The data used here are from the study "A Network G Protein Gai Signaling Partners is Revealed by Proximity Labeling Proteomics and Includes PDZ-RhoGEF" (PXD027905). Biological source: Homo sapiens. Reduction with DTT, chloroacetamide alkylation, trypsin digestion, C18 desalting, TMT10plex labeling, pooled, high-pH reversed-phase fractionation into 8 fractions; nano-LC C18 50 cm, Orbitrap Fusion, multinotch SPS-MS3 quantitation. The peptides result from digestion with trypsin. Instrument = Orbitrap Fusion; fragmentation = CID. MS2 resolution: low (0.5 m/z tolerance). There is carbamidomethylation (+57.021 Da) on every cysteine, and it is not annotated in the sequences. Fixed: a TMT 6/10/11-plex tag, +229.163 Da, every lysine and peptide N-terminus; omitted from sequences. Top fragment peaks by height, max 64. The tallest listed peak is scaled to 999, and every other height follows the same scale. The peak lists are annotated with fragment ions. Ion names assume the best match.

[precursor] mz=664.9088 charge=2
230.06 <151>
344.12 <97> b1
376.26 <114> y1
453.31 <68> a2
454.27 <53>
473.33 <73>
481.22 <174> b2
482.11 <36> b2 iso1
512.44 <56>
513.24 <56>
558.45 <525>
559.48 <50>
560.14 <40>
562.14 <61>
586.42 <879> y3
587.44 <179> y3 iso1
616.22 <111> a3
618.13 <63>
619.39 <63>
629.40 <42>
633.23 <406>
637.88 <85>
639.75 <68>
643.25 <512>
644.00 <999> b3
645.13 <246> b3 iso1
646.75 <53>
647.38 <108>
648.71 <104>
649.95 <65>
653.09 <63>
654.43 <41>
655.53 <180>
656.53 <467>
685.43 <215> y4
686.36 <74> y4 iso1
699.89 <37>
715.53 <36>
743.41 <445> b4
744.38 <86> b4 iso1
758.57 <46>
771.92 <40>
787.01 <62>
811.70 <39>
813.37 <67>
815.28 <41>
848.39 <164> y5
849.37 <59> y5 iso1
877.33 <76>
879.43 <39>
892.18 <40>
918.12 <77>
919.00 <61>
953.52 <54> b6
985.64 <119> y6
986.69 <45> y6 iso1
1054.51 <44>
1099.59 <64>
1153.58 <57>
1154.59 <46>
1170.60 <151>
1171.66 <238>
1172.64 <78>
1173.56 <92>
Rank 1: NHYVPLK [fairly high, 95%]
Calculated mass: 1327.8018 Da | Precursor error: +0.9 ppm | Intensity explained: 46% | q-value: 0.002 | Taxon: Homo sapiens